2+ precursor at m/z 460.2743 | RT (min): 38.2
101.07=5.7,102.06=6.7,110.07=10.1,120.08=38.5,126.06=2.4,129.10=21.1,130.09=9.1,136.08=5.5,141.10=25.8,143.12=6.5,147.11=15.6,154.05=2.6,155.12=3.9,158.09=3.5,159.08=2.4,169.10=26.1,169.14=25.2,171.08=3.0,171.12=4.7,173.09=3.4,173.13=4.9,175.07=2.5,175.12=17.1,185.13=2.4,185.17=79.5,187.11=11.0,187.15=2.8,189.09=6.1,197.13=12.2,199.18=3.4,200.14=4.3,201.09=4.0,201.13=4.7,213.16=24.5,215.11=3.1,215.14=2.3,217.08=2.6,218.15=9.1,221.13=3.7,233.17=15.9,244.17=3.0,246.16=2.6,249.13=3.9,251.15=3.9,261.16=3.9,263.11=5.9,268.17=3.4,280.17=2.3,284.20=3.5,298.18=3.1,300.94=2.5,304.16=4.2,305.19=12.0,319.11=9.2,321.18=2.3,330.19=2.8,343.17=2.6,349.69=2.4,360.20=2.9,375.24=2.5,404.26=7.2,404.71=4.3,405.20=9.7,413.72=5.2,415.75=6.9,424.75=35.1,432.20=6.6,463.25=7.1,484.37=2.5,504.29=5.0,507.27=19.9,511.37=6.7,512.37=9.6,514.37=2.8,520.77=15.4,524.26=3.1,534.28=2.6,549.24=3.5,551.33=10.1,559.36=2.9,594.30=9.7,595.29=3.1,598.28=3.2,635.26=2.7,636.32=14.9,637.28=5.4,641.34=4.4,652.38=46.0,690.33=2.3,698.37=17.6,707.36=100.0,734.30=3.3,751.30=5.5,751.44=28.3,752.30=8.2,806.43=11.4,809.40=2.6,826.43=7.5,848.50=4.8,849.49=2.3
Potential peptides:
1. APVTFVSAK	0.99
Modifications: none
Formula: C43H70N10O12
Error: +18.0 ppm
Share of listed intensity explained: 32%
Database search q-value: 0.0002
Neutral mass: 918.534 Da
What each peak is:
y(1): 147.11
y(2): 218.15
y(3): 305.19
y(4): 404.26
y(5): 551.33
y(6): 652.38
y(7): 751.44
y(8): 848.50
y(8)(2+): 424.75
b(2): 169.10
b(3): 268.17
y(1)-H2O: 129.10
y(1)-NH3: 130.09
y(2)-H2O: 200.14
y(2)-NH3: 201.13
y(8)-H2O(2+): 415.75
a(2): 141.10
int(PVT): 298.18
immonium F: 120.08
Further peaks fit a co-eluting peptide: LVAEFNAR (2+, m/z 460.26): y(1) 175.12, b(2) 213.16, y(2) 246.16, b(3) 284.20, y(3) 360.20, y(4) 507.27, y(5) 636.32, y(6) 707.36, y(7) 806.43

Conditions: Conditions of this sample: material: bacterial cells; medium: meat simulation medium; time: exponential growth phase. Cleavage enzyme: trypsin. The measurements used Q Exactive HF-X as the mass spectrometer and HCD for fragmentation.